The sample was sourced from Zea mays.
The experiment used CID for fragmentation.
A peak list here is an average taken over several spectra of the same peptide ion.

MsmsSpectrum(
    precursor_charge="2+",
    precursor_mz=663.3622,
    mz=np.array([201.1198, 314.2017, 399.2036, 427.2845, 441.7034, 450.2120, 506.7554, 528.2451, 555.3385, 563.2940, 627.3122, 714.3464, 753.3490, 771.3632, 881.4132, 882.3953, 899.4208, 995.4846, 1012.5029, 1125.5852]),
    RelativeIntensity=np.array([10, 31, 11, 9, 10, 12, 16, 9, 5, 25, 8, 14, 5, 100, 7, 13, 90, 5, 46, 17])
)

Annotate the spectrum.
399.2036 = y(3)+, 528.2451 = y(4)+, 627.3122 = y(5)+, 714.3464 = y(6)+, 771.3632 = y(7)+, 899.4208 = y(8)+, 450.2120 = y(8)++, 1012.5029 = y(9)+, 506.7554 = y(9)++, 1125.5852 = y(10)+, 563.2940 = y(10)++, 201.1198 = b(2)+, 314.2017 = b(3)+, 427.2845 = b(4)+, 555.3385 = b(5)+, 753.3490 = y(7)-H2O+, 881.4132 = y(8)-H2O+, 882.3953 = y(8)-NH3+, 441.7034 = y(8)-NH3++, 995.4846 = y(9)-NH3+

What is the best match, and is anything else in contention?
SILLQGSVEHSR (99%)

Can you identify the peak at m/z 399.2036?
That's y(3)+ at m/z 399.2036, in other words the last 3 residues (HSR), charge 1+.

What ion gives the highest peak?
The m/z 771.3632 peak is y(7)+, meaning the last 7 residues (GSVEHSR), charge 1+.